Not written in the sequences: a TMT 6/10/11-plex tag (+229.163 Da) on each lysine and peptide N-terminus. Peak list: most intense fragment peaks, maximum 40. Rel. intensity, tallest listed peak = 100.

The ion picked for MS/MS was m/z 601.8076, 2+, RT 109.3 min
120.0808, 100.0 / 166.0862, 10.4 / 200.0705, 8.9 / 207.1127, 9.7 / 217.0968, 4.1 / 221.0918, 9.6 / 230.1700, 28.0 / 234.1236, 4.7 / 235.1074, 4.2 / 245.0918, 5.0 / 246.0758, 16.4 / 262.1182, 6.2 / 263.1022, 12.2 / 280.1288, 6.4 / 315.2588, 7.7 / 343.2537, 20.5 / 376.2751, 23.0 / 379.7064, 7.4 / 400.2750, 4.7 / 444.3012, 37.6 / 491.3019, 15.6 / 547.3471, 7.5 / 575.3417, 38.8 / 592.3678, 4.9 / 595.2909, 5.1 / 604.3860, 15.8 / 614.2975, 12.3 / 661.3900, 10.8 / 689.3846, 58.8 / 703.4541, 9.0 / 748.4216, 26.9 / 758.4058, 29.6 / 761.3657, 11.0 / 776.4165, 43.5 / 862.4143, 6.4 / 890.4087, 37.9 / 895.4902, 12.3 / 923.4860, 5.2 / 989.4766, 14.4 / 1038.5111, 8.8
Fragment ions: 166.0862 y1 +F, 280.1288 y2 +N, 343.2537 b1 +L, 444.3012 b2 +T, 575.3417 b3 +M, 689.3846 b4 +N, 776.4165 b5 +S, 923.4860 b6 +F, 262.1182 y2-H2O, 263.1022 y2-NH3, 758.4058 b5-H2O, 315.2588 a1, 547.3471 a3, 661.3900 a4, 748.4216 a5, 895.4902 a6, 207.1127 internal-SF-CO, 217.0968 internal-SF-H2O, 235.1074 internal-SF, 120.0808 immonium F, 230.1700 cleaved tag
Rank 1: LTMNSFNF (0.99)
Modifications: only the fixed ones
Precursor error: +0.2 ppm
Cleavages seen: 7 of 7
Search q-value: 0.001
Protein match: Karyopherin alpha 3 (Kap-alpha3, O76522)
Organism: Drosophila melanogaster
Observed mass: 1201.601 Da
Order taken from the database: none

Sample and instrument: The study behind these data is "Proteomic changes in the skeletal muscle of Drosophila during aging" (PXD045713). Sample: Drosophila melanogaster. The sample: run type: fraction series; strain: w1118; material: thorax (skeletal muscle), male; mixed conditions: age 1 week and 8 weeks; fraction: 9. For digestion, trypsin was used. MS2 spectra: HCD, acquired on Orbitrap Fusion.